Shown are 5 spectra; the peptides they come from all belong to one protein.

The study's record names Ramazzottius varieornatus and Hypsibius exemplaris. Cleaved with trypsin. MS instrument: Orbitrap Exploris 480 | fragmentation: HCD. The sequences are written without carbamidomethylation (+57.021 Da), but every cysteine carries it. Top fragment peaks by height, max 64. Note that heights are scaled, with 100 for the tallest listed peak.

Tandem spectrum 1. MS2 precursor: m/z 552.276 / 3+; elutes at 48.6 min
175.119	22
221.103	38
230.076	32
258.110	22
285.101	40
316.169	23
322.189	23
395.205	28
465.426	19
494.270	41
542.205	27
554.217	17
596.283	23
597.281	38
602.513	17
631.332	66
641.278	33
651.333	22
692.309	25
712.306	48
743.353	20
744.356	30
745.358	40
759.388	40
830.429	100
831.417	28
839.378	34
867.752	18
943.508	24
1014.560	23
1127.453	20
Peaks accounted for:
mz,ion
175.119,y(1) +R
395.205,y(3) +GY
494.270,y(4) +V
631.332,y(5) +H
316.169,y(5)^2+
759.388,y(6) +Q
830.429,y(7) +A
943.508,y(8) +I
1014.560,y(9) +A
285.101,b(2) +M[Oxidation]H
542.205,b(5) +ADA
641.278,b(6) +V
712.306,b(7) +A
221.103,b(2)-64
258.110,int(ADA)
Proposed sequence: M[Oxidation]HADAVAIAQHVGYR
How sure: confident

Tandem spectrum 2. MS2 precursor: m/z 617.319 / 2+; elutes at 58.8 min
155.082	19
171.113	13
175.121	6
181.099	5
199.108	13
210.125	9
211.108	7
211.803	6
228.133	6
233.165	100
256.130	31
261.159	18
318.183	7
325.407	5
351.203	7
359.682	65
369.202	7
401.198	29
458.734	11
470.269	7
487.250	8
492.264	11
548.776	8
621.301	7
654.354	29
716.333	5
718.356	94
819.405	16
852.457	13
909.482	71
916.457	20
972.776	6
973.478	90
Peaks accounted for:
mz,ion
175.121,y(1) +R
492.264,y(4) +VM[Oxidation]A
621.301,y(5) +E
718.356,y(6) +P
359.682,y(6)^2+
819.405,y(7) +T
916.457,y(8) +P
458.734,y(8)^2+
973.478,y(9) +G
487.250,y(9)^2+
261.159,b(2) +FI
318.183,b(3) +G
401.198,y(7)-18^2+
852.457,y(8)-64
909.482,y(9)-64
233.165,a(2)
155.082,int(GP)
171.113,int(IG)
181.099,int(PT-18)
199.108,int(PT)
256.130,int(GPT)
Proposed sequence: FIGPTPEVM[Oxidation]AR
How sure: confident

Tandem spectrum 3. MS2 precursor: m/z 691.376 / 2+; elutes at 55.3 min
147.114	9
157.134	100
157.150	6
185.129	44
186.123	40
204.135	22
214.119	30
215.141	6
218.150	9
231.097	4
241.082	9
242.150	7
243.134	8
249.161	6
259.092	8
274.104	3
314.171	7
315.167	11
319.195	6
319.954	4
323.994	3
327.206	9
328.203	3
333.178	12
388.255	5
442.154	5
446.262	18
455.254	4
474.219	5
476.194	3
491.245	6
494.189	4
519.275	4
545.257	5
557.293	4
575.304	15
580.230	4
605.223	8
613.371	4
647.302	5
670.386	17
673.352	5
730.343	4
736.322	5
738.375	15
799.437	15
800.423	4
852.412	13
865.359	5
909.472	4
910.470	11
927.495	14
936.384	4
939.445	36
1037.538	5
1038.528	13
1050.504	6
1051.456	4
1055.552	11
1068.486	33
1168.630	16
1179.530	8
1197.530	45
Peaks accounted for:
mz,ion
147.114,y(1) +K
218.150,y(2) +A
388.255,y(4) +GL
613.371,y(6) +PQ
670.386,y(7) +G
799.437,y(8) +E
927.495,y(9) +Q
1055.552,y(10) +Q
1168.630,y(11) +L
214.119,b(2) +NV
327.206,b(3) +L
455.254,b(4) +Q
909.472,y(9)-18
910.470,y(9)-17
1037.538,y(10)-18
1038.528,y(10)-17
519.275,y(10)-18^2+
186.123,a(2)
242.150,int(GLA)
Proposed sequence: NVLQQEGPQGLAK
How sure: confident
Likely also present: ALEESNYELEGK (2+, m/z 691.33): b(2) 185.129, y(2) 204.135, b(3) 314.171, y(3) 333.178, y(4) 446.262, y(5) 575.304, y(7) 852.412, y(8) 939.445, y(9) 1068.486, y(10) 1197.530

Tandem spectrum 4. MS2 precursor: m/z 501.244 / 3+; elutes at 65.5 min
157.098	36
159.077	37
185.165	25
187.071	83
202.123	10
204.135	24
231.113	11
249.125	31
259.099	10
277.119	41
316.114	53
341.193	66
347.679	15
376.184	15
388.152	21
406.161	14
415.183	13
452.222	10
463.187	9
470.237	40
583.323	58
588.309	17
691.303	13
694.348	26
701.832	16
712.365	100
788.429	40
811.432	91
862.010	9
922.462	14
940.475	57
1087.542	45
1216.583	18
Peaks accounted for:
mz,ion
204.135,y(2) +GK
341.193,y(3) +H
470.237,y(4) +E
583.323,y(5) +I
712.365,y(6) +E
811.432,y(7) +V
940.475,y(8) +E
1087.542,y(9) +F
1216.583,y(10) +E
701.832,y(12)^2+ +GE
157.098,b(2) +VG
415.183,b(4) +EE
452.222,y(4)-18
694.348,y(6)-18
347.679,y(6)-18^2+
922.462,y(8)-18
159.077,int(GE-28)
187.071,int(GE)
249.125,int(EF-28)
277.119,int(EF)
316.114,int(GEE)
388.152,int(EEF-18)
406.161,int(EEF)
Proposed sequence: VGEEFEVEIEHGK
How sure: confident

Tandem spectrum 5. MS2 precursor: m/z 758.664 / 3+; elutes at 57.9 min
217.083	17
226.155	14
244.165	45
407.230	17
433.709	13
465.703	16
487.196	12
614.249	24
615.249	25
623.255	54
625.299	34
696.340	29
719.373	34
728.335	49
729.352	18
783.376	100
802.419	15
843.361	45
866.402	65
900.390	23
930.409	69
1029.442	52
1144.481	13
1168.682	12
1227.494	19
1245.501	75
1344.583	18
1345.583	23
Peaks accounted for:
mz,ion
244.165,y(2) +PK
407.230,y(3) +Y
625.299,y(5) +AM[Oxidation]
696.340,y(6) +A
783.376,y(7) +S
930.409,y(8) +M[Oxidation]
465.703,y(8)^2+
1144.481,y(10) +DV
487.196,b(4)
615.249,b(5) +Q
728.335,b(6) +I
843.361,b(7) +D
900.390,b(8) +G
1029.442,b(9) +E
1245.501,b(11) +TD
623.255,b(11)^2+
1344.583,b(12) +V
226.155,y(2)-18
719.373,y(7)-64
433.709,y(8)-64^2+
1227.494,b(11)-18
614.249,b(11)-18^2+
217.083,int(TD)
1345.583,b(12) M+1
Proposed sequence: YGEHQIDGETDVM[Oxidation]SAAM[Oxidation]YPK
How sure: confident

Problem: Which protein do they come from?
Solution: Pyruvate carboxylase (BV898_12899, A0A1W0WCG9, Hypsibius exemplaris).

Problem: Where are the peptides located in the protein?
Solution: FIGPTPEVMAR (160-170), MHADAVAIAQHVGYR (313-327), NVLQQEGPQGLAK (567-579), YGEHQIDGETDVMSAAMYPK (1022-1041), VGEEFEVEIEHGK (1070-1082).

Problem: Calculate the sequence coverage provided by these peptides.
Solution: Coverage = 72/1205 residues = 6%.